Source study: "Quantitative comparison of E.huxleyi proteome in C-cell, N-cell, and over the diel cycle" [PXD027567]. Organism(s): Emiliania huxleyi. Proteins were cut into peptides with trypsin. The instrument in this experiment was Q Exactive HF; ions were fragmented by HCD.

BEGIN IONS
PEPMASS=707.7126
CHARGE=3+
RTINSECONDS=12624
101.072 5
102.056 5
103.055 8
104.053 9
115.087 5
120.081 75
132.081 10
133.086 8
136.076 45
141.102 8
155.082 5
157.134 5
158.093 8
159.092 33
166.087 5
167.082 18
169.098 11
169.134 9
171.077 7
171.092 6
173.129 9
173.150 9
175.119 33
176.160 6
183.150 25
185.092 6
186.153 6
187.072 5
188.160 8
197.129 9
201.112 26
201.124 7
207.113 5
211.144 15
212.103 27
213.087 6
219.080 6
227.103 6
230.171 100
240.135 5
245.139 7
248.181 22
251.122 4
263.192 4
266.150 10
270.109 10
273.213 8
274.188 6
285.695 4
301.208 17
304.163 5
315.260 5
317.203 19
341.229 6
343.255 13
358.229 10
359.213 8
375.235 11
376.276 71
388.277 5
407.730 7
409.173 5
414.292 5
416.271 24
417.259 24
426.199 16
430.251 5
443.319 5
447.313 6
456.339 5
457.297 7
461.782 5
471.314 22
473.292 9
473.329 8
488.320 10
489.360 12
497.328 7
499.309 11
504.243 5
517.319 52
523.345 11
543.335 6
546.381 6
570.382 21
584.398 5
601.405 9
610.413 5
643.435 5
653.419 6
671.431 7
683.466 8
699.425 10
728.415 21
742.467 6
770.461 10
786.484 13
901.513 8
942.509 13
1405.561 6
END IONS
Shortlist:
  [TMT6plex]-SVTPNVDMFDGGALLTVR: very high, 99%
Modifications: a TMT 6/10/11-plex tag on the N-terminus
Elemental formula: C90[13C]4H154N23[15N]O29S
Calculated mass: 2120.1139 Da
Precursor mass error: +1.0 ppm
Matched intensity: 36%
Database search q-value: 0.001
Protein's organism: Emiliania huxleyi
Measured neutral mass: 2120.116 Da
Order not fixed by the main ion series: P4-N5, V6-D7, M8-F9, G11-A13
Identified fragments: imm. M = 104.053 | imm. F = 120.081 | y1-NH3 = 158.093 | y1 = 175.119 | tag ion = 230.171 | y2 = 274.188 | y5^2 = 301.208 | b1 = 317.203 | y3 = 375.235 | a2 = 388.277 | b2 = 416.271 | internal PNVD = 426.199 | y4 = 488.320 | b3-H2O = 499.309 | b3 = 517.319 | y5 = 601.405 | b5 = 728.415 | y8 = 786.484 | y9 = 901.513 | b7 = 942.509